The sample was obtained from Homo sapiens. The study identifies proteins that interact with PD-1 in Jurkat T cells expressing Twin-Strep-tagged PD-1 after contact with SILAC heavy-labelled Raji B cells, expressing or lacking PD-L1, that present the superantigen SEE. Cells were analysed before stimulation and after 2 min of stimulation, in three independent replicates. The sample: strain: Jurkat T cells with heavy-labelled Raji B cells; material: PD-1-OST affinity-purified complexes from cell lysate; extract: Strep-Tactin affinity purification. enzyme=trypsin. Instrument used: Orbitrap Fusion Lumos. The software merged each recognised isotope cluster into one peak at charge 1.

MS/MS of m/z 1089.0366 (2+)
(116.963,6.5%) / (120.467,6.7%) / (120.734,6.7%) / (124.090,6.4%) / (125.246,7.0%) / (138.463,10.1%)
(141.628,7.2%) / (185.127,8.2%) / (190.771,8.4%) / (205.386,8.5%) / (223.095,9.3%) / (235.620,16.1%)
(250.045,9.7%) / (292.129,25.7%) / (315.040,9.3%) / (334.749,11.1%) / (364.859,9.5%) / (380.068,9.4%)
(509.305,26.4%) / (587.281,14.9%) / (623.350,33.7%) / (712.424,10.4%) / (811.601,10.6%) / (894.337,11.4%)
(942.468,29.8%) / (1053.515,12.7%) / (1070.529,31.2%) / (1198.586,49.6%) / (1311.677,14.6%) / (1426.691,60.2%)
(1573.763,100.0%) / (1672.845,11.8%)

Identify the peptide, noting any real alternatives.
GYAVNVFDIQQGFDNPQVR[Label:13C(6)15N(4)] - firm, 99%

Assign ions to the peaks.
185.127 is y1, 292.129 is b3, 509.305 is y4, 587.281 is b6-NH3, 623.350 is y5, 942.468 is y8, 1053.515 is y9-NH3, 1070.529 is y9, 1198.586 is y10, 1311.677 is y11, 1426.691 is y12, 1573.763 is y13, 1672.845 is y14

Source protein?
Sterol-4-alpha-carboxylate 3-dehydrogenase, decarboxylating (NSDHL, Q15738), residues 61 to 79.

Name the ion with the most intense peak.
Assignment for m/z 1573.763: y13, i.e. the last 13 residues (FDIQQGFDNPQVR), charge 1+.

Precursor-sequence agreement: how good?
Against the calculated m/z of 1089.0361, the error is +0.4 ppm.

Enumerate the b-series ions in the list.
b3.